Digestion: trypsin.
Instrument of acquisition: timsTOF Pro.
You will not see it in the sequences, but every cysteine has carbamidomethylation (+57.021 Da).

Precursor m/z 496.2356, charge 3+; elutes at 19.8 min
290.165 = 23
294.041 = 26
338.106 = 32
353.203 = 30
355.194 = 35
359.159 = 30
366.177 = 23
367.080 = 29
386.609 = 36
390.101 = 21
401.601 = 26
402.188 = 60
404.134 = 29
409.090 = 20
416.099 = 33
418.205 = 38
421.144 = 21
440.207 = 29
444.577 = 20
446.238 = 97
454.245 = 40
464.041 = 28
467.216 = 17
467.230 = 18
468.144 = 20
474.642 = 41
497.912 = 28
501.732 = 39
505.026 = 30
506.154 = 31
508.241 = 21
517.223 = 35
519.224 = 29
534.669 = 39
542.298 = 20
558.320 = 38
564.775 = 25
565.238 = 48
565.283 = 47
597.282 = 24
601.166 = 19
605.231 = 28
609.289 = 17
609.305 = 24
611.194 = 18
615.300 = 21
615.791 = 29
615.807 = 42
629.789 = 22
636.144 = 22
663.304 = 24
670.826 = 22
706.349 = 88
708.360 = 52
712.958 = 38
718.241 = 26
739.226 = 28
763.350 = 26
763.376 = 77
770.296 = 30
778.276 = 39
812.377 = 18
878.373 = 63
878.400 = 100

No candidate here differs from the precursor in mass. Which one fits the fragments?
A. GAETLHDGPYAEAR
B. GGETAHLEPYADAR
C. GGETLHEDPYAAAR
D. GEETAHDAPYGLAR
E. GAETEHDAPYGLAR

A = GAETLHDGPYAEAR.

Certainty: 99%
Matched peaks: 446.238 = y_4; 706.349 = y_6; 763.376 = y_7; 508.241 = y_9++; 564.775 = y_10++; 615.300 = y_11++; 359.159 = b_4; 609.305 = b_6; 878.400 = b_9; 670.826 = y_12-H2O++; 763.350 = b_8-H2O; 366.177 = int. LHD; 467.230 = int. TLHD